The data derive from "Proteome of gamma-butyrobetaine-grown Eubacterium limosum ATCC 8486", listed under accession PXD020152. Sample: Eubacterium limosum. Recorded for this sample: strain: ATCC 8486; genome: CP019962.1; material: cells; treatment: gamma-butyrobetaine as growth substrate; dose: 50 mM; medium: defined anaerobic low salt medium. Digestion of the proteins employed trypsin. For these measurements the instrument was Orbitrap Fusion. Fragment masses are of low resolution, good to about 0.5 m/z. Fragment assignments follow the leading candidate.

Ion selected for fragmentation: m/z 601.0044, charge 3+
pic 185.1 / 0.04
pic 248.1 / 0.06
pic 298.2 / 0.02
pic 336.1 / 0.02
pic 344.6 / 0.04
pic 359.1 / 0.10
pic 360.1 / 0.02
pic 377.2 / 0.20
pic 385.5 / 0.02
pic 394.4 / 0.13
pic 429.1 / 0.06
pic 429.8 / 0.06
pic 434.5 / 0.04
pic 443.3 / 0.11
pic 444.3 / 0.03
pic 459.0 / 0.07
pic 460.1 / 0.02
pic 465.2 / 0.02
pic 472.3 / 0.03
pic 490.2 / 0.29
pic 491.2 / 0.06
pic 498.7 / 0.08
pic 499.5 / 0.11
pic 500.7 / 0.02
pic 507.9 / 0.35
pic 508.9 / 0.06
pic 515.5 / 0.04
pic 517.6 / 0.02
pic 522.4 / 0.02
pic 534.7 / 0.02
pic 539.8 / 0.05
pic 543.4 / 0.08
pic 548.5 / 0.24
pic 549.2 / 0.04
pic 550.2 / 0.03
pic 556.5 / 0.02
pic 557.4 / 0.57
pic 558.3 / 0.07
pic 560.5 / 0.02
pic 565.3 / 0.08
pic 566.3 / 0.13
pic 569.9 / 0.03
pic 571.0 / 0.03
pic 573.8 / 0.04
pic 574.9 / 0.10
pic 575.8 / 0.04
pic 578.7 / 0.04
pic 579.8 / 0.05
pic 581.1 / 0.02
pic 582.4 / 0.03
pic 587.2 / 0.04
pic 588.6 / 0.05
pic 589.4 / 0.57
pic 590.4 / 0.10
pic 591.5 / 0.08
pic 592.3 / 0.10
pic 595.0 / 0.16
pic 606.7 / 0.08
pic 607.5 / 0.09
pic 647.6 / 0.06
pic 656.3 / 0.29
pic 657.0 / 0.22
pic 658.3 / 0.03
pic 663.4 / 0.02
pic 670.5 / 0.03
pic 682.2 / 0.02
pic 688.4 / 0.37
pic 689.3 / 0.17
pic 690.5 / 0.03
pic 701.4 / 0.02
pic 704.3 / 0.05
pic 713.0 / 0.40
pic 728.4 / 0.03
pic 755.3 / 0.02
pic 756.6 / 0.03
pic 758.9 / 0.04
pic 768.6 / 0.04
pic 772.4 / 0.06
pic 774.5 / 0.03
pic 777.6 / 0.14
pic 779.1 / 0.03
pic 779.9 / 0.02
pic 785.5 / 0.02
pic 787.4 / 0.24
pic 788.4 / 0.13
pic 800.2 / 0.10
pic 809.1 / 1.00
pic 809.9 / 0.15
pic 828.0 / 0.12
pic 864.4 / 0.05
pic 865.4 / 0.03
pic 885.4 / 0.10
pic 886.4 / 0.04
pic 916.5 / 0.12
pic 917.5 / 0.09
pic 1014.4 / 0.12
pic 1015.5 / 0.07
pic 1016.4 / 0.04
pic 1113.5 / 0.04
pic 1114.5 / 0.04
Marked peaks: y2 +TK 248.1, y3 +E 377.2, y4 +L 490.2, y5 +V 589.4, y6 +V 688.4, y7 +V 787.4, y7++ 394.4, y8 +E 916.5, y14++ 809.1, b2 +AI 185.1, b6 658.3, b7 +N 772.4, b8 +I 885.4, b8++ 443.3, b9 +E 1014.4, b9++ 507.9, b10 +V 1113.5, b10++ 557.4, b11++ +V 606.7, b12++ +V 656.3, b13++ +L 713.0, b14++ +E 777.6, b15++ +T 828.0, y3-H2O 359.1, b7-NH3 755.3, b10-H2O++ 548.5, p-H2O+++ 595.0, y4 isotope 491.2, y5 isotope 590.4, y6 isotope 689.3, y7 isotope 788.4, b8 isotope 886.4, b9 isotope 1015.5
Best match: AITEKDNIEVVVLETK
Assignment confidence: 99%
Modifications: none; Chemical formula: C79H137N19O28; Explained intensity: 66%; Bonds covered: 11 of 15; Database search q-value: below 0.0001